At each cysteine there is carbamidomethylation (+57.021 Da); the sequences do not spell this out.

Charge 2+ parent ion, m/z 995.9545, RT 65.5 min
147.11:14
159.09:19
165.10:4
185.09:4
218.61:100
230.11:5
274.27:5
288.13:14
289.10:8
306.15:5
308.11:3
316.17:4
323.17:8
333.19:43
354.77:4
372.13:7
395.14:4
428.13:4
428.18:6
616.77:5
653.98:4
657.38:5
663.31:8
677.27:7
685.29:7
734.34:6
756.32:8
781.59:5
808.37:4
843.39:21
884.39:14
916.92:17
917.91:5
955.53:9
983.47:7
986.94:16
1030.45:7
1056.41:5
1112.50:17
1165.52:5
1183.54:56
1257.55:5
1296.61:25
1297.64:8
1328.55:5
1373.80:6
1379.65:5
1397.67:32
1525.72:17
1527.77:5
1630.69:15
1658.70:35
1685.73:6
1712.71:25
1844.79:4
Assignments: y1 +K (147.11); y2 +W (333.19); y6 (685.29); y7 +A (756.32); y8 +Q (884.39); y9 +V (983.47); y10 +E (1112.50); y11 +A (1183.54); y12 +I (1296.61); y13 +T (1397.67); y14 +Q (1525.72); y15 +C (1685.73); y15²⁺ (843.39); y16²⁺ +F (916.92); b3 +ASF (306.15); b7 (808.37); b16 (1658.70); b17 +W (1844.79); y2-NH3 (316.17); y11-H2O (1165.52); y13-H2O (1379.65); b3-H2O (288.13); b6-H2O (677.27); p-H2O²⁺ (986.94); int QT (230.11); int CQ (289.10); int FC (308.11); int SFC (395.14); imm W (159.09)
Possible peptides:
1. ASFCQTIAEVQAGSGEWK plus a sodium ion in place of a proton (+21.982 Da), site not determined [0.90]
Protein: Cytochrome c oxidase subunit 4 (COX4, Q9VIQ8)
Residues: 97-114
Measured neutral mass: 1989.894 Da

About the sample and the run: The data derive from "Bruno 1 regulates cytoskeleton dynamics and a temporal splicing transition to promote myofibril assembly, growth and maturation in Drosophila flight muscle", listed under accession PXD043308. Sample source (organism): Drosophila melanogaster. Recorded for this sample: material: flight muscle. Digest: trypsin. Data were collected with HCD fragmentation on Q Exactive HF.